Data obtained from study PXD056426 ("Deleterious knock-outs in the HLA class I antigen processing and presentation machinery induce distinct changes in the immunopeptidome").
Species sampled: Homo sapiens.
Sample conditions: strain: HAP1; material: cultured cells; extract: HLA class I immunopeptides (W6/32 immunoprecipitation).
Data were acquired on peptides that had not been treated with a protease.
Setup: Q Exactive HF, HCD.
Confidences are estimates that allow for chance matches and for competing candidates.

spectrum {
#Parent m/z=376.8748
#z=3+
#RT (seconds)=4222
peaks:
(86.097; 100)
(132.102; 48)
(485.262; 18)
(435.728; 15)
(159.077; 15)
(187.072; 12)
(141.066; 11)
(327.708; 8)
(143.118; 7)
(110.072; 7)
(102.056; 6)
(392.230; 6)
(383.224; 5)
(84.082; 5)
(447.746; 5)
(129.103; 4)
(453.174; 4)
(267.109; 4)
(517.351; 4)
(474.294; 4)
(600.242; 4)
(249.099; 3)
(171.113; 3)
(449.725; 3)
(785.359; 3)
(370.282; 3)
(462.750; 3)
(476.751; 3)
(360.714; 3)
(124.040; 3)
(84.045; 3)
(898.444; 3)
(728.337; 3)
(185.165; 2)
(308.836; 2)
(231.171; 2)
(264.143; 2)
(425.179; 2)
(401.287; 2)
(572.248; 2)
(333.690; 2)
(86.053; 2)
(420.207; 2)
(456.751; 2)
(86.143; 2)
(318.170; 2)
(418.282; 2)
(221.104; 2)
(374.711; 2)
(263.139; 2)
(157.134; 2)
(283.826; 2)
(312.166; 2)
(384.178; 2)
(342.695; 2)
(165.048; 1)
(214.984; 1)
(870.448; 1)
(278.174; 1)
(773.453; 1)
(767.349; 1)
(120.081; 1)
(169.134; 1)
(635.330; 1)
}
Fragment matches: y1 +L at 132.102 | y2 +V at 231.171 | b2 +GE at 187.072 | b4 +EH at 453.174 | b5 +F at 600.242 | b6 +K at 728.337 | b7 +G at 785.359 | b8 +L at 898.444 | b8^2 at 449.725 | b7-H2O at 767.349 | b7-H2O^2 at 384.178 | a2 at 159.077 | a4 at 425.179 | a5 at 572.248 | a8 at 870.448 | int. GL-CO at 143.118 | int. GL at 171.113 | int. EH-H2O at 249.099 | int. EH at 267.109 | immonium E-H2O at 84.045 | immonium K-NH3 at 84.082 | immonium L/I at 86.097 | immonium E at 102.056 | immonium H at 110.072 | immonium F at 120.081
Leading candidate: GEEHFKGLVL
Match probability: 99%
Formula: C52H81N13O15; Explained intensity: 64%; Species: Bos taurus; Neutral mass: 1127.603 Da; Order not shown by the fragments: G1-E2, E3-H4